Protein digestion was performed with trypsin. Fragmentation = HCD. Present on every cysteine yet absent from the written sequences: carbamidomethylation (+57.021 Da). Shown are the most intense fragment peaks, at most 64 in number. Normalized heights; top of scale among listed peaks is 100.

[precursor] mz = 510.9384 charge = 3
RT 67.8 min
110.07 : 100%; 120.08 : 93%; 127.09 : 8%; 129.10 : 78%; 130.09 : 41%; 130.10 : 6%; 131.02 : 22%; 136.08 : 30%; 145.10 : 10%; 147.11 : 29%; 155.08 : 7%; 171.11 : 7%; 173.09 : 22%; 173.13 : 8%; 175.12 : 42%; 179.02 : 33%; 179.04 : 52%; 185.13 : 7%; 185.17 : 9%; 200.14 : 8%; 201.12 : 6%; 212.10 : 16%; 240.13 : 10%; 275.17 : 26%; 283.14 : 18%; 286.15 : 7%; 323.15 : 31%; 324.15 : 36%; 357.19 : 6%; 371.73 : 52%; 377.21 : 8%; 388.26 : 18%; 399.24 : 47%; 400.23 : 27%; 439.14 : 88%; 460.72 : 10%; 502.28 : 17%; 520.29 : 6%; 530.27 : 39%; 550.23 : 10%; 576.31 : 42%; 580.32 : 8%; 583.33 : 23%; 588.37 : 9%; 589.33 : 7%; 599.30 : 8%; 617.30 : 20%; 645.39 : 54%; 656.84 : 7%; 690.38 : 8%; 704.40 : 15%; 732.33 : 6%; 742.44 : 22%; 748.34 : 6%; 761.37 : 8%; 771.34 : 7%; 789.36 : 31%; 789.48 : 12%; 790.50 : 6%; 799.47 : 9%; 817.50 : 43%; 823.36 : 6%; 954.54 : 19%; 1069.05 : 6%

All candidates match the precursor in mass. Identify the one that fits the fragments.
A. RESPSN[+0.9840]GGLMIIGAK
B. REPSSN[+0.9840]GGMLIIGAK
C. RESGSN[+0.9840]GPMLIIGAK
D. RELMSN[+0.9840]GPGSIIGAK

Choice D (RELMSN[+0.9840]GPGSIIGAK).

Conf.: near certain
What each peak is:
m/z 129.10: y1-H2O
m/z 130.09: y1-NH3
m/z 147.11: y1
m/z 200.14: y2-H2O
m/z 201.12: y2-NH3
m/z 212.10: int GPG
m/z 275.17: y3
m/z 286.15: b2
m/z 371.73: y8++
m/z 388.26: y4
m/z 399.24: b3
m/z 400.23: y9++
m/z 502.28: a4
m/z 530.27: b4
m/z 588.37: y6
m/z 599.30: b5-H2O
m/z 617.30: b5
m/z 645.39: y7
m/z 732.33: b6
m/z 742.44: y8
m/z 771.34: b7-H2O
m/z 789.36: b7
m/z 799.47: y9